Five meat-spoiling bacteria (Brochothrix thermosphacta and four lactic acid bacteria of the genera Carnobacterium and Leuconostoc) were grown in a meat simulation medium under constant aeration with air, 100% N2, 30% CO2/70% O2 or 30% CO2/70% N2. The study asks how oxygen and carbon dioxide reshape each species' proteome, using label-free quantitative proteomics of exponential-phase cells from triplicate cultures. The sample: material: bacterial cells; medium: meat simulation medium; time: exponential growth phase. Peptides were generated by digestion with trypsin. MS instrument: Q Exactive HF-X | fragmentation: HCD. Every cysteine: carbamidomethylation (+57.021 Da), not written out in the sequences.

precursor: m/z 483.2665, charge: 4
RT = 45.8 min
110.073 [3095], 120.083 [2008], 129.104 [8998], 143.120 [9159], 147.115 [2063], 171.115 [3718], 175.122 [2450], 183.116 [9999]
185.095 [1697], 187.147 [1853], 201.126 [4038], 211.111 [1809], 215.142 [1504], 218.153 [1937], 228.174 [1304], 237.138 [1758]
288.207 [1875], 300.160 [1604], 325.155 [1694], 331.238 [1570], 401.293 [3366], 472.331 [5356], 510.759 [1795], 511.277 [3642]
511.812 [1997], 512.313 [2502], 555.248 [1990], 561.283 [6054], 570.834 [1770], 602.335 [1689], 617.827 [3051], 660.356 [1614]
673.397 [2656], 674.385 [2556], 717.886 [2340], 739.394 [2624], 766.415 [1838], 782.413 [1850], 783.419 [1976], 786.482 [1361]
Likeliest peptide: GLEVPSILTSGHHANIER
Confidence: high
Molecular formula: C83H136N26O27
Organism: Brochothrix thermosphacta
Precursor neutral mass: 1929.037 Da
Order not fixed by the main ion series: G1-L2, S6-I7, S10-H12, A14-E17
Fragment assignments: 110.073 -> imm(H) | 143.120 -> a2 | 171.115 -> b2 | 175.122 -> y1 | 300.160 -> b3 | 510.759 -> y9++ | 511.277 -> y14+++ | 512.313 -> int. PSILT | 561.283 -> y10++ | 602.335 -> y5 | 617.827 -> y11++ | 717.886 -> y13++ | 739.394 -> y6 | 766.415 -> y14++